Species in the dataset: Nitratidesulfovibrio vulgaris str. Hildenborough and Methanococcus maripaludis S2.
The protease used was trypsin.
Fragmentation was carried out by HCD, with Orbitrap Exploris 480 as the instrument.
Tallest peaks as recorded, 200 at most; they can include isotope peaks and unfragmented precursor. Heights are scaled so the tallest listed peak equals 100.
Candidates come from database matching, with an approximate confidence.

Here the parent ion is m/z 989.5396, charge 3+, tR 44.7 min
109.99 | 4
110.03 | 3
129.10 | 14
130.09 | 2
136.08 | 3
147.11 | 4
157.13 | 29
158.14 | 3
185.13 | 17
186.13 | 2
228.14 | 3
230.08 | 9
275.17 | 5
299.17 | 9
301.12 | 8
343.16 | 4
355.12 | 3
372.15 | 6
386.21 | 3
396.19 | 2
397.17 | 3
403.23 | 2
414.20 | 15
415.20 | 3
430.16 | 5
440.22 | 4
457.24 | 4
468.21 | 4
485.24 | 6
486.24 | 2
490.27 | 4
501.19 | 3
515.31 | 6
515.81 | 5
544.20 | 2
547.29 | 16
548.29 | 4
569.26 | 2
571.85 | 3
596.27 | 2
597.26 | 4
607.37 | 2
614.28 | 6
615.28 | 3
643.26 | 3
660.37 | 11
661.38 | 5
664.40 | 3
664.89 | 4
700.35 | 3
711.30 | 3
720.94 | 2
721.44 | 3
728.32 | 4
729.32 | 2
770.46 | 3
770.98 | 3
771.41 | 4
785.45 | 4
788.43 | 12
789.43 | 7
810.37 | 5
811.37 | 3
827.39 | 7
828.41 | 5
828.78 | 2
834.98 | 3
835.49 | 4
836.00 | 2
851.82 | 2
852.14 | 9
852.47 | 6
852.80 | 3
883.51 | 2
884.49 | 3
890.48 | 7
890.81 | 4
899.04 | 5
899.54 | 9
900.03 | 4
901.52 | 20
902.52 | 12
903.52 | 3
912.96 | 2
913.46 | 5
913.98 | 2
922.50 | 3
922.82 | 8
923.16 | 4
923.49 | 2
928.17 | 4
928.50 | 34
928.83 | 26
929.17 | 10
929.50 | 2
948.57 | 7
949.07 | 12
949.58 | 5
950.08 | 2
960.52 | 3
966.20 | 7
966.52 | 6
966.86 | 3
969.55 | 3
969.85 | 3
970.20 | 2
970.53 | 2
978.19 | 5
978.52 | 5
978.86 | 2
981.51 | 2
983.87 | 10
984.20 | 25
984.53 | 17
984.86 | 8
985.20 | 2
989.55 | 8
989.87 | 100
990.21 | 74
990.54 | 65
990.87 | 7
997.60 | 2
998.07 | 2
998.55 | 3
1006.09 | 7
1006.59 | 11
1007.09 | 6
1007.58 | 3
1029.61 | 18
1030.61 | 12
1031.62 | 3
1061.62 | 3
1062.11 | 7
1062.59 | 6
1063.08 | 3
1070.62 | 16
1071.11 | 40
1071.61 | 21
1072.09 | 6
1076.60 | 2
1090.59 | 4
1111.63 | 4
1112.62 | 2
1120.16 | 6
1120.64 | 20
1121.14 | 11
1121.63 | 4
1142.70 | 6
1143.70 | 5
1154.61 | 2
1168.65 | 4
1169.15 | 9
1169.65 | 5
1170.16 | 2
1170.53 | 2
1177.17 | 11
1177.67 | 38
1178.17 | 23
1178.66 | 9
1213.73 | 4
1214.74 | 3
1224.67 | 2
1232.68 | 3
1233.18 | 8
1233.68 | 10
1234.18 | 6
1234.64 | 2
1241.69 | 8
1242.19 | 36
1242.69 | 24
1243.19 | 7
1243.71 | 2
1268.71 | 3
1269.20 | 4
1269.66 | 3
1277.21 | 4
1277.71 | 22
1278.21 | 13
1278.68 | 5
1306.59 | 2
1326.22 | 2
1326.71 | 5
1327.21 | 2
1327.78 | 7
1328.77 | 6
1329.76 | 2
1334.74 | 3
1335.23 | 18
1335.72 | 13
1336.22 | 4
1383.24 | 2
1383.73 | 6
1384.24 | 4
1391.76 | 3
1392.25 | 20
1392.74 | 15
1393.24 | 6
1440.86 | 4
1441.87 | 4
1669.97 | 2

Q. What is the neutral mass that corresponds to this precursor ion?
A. 2965.597 Da, found by subtracting 1.00728 from the m/z and multiplying the difference by 3.

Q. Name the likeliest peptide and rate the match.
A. ALNDAENVEDVKEVLNAIKLQIGSQGAK
Confidence: 99%

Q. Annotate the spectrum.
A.
a2: 157.13
p-NH3+++ isotope: 984.20
y9: 901.52
y10: 1029.61
p-NH3+++ 2nd isotope: 984.53
b2: 185.13
y6: 547.29
b4: 414.20
y1-H2O: 129.10
y10 isotope: 1030.61
y18++ isotope: 949.07
y8: 788.43
y9 isotope: 902.52
y19++ isotope: 1006.59
y7: 660.37
y22++: 1177.17
p-NH3+++: 983.87
y23-NH3++ isotope: 1233.68
y22-NH3++ isotope: 1169.15
internal-ND: 230.08
b3: 299.17
y17++ isotope: 899.54
p-NH3+++ 3rd isotope: 984.86
y23++: 1241.69
internal-NDA: 301.12
y23-NH3++: 1233.18
y20-NH3++: 1062.11
b8: 827.39
y8 isotope: 789.43
y18++: 948.57
y19++: 1006.09
y13: 1327.78
b5: 485.24
y11: 1142.70
y19++ 2nd isotope: 1007.09
y13 isotope: 1328.77
y10++: 515.31
y23-NH3++ 2nd isotope: 1234.18
b6: 614.28
y18++ 2nd isotope: 949.58
y17++: 899.04
y3: 275.17
y11 isotope: 1143.70
y10++ isotope: 515.81
y7 isotope: 661.38
y22-NH3++ 2nd isotope: 1169.65
internal-NDAE: 430.16
b8-NH3: 810.37
y24++: 1277.21
y14: 1440.86
b7: 728.32
y14 isotope: 1441.87
y1: 147.11
y16++ isotope: 835.49
y22-NH3++: 1168.65
y6 isotope: 548.29
y12: 1213.73
y8-NH3: 771.41
y21-NH3++: 1111.63
y13++ isotope: 664.89
y5: 490.27
internal-LND: 343.16
a5: 457.24
b5-NH3: 468.21
b6-NH3: 597.26
y14++ isotope: 721.44
y12 isotope: 1214.74
b7-NH3: 711.30
b4-NH3: 397.17
b4 isotope: 415.20
y16++: 834.98
y10 2nd isotope: 1031.62
y15++: 770.46
internal-LN: 228.14
b6 isotope: 615.28
y23-H2O++: 1232.68
y9-NH3: 884.49
y19++ 3rd isotope: 1007.58
y13++: 664.40
y11++: 571.85
a2 isotope: 158.14
y9 2nd isotope: 903.52
y4-NH3: 386.21
b8-NH3 isotope: 811.37
y12++: 607.37
y14++: 720.94
b17++: 912.96
y18++ 3rd isotope: 950.08
b5 isotope: 486.24
y9-H2O: 883.51
b11: 1170.53
y4: 403.23
y25-NH3++: 1326.22
b2 isotope: 186.13
b7 isotope: 729.32
y22-NH3++ 3rd isotope: 1170.16
b4-H2O: 396.19
y16++ 2nd isotope: 836.00
y1-NH3: 130.09
b6-H2O: 596.27

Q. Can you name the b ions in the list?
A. b2, b3, b4, b5, b6, b7, b8, b11 and b17.

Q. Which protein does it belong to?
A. Conserved hypothetical archaeal protein (MMP1586, Q6LWW8, Methanococcus maripaludis), residues 48 to 75.